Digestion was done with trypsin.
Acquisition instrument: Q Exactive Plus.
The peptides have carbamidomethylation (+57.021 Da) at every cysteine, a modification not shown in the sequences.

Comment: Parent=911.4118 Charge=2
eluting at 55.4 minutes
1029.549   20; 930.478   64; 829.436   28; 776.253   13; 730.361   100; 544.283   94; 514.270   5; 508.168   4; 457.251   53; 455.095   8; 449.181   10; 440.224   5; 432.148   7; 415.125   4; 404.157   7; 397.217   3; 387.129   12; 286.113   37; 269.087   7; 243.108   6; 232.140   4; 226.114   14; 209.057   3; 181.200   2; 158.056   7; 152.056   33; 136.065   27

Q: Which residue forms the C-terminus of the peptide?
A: Arginine (R).

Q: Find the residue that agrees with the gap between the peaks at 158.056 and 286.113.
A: gap=128.057; residue=glutamine (Q); residue mass=128.059

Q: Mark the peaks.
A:
- 232.140: y2
- 457.251: y4
- 544.283: y5
- 730.361: y6
- 829.436: y7
- 930.478: y8
- 1029.549: y9
- 158.056: b1
- 286.113: b2
- 449.181: b3
- 440.224: y4-NH3
- 269.087: b2-NH3
- 432.148: b3-NH3
- 776.253: b6-NH3
- 508.168: YDND internal

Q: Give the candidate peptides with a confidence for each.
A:
- [Carbamyl]-NQYDNDVTVWSPQGR (prob. 0.85)

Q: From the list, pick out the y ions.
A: y2, y4, y5, y6, y7, y8 and y9.

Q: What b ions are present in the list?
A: b1, b2 and b3.

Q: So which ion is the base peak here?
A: m/z 730.361 is assigned as y6, that is, the last 6 residues (WSPQGR), charge 1+.